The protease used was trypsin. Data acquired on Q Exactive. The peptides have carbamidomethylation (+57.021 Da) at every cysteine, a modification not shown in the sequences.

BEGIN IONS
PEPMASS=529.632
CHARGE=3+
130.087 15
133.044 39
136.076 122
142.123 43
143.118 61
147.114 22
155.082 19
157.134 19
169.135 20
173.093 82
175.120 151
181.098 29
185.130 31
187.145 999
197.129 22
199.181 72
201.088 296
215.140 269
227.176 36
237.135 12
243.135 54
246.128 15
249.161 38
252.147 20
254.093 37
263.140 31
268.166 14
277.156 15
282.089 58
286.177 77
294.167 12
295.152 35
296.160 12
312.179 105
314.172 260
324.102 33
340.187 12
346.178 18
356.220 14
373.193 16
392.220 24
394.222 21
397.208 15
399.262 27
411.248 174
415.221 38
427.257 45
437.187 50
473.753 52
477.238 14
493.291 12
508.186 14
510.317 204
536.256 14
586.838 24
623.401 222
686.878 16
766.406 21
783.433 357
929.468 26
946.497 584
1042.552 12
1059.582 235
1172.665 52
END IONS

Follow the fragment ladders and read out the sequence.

The precursor is at m/z 529.632, its charge is 3+, and its neutral mass is 1585.874 Da.

The y series goes from the C-terminus, and its starting value is water plus a proton (19.018):
y1 175.120: +156.102 = R
y2 312.179: +137.059 = H
y3 411.248: +99.069 = V
y4 510.317: +99.069 = V
y5 623.401: +113.084 = L/I
y6 783.433: +160.032 = C(+57.02)
y7 946.497: +163.064 = Y
y8 1059.582: +113.085 = L/I
y9 1172.665: +113.083 = L/I
Between the last y ion and the whole peptide (MH+): 414.22 = unidentified residues

Stepping through the b ions from the N-terminus, beginning from a proton (1.007):
b2 215.140: +214.133 = possibly L/I + T
b3 286.177: +71.037 = A
b4 415.221: +129.044 = E

Result: (214.133 Da)AELLYCLVVHR, incomplete where a mass is shown. I and L are not distinguished.

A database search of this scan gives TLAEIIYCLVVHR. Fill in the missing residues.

TL weighs 214.132, for the gap of 214.133.
Whole peptide: calculated 1585.865 Da, measured 1585.874.

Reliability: 99%
What each peak is: 133.044: imm. C(cam) | 136.076: imm. Y | 157.134: internal LA-CO | 173.093: internal AE-CO | 175.120: y1 | 185.130: internal LA | 187.145: a2 | 197.129: b2-H2O | 199.181: internal II-CO | 201.088: internal AE | 215.140: b2 | 227.176: internal II | 237.135: internal VH | 243.135: internal EI | 249.161: internal IY-CO | 268.166: b3-H2O | 277.156: internal IY | 286.177: b3 | 294.167: y2-H2O | 295.152: y2-NH3 | 296.160: internal LAE-H2O | 312.179: y2 | 314.172: internal LAE | 324.102: internal YC | 356.220: internal EII | 373.193: internal CLV | 392.220: y6^2 | 394.222: y3-NH3 | 397.208: b4-H2O | 411.248: y3 | 415.221: b4 | 427.257: internal LAEI | 437.187: internal IYC | 473.753: y7^2 | 493.291: y4-NH3 | 510.317: y4 | 536.256: internal YCLV | 586.838: y9^2 | 623.401: y5 | 686.878: y11^2 | 766.406: y6-NH3 | 783.433: y6 | 929.468: y7-NH3 | 946.497: y7 | 1042.552: y8-NH3 | 1059.582: y8 | 1172.665: y9